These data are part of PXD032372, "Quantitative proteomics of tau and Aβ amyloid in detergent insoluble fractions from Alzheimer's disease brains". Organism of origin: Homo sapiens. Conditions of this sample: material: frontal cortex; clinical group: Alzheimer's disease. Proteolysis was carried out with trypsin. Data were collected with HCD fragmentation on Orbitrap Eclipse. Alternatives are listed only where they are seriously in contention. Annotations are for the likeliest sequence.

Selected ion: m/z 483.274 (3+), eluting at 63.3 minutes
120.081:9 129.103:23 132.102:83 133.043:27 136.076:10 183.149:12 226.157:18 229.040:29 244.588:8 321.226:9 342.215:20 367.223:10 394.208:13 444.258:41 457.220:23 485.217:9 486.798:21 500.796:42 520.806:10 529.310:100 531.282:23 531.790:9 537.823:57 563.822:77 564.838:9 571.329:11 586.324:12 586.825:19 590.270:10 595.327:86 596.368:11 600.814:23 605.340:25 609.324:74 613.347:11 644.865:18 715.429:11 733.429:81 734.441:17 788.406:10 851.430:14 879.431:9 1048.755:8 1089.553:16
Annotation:
y1 132.102
C(cam) immonium 133.043
b2 226.157
b3-H2O 321.226
b7²⁺ 367.223
b9²⁺ 444.258
internal PGLGC[Carbamidomethyl] 485.217
b10²⁺ 500.796
b11-NH3²⁺ 520.806
b11²⁺ 529.310
b6 596.368
b12-NH3²⁺ 600.814
internal PIGSLH 605.340
b12²⁺ 609.324
b7-H2O 715.429
b7 733.429
Candidate sequences:
#1 KPIGSLHPGLGC[Carbamidomethyl]VL (prob. 0.99)
Elemental formula: C65H110N18O17S
Calculated mass: 1446.8017 Da
Cleavages seen: 8 of 13
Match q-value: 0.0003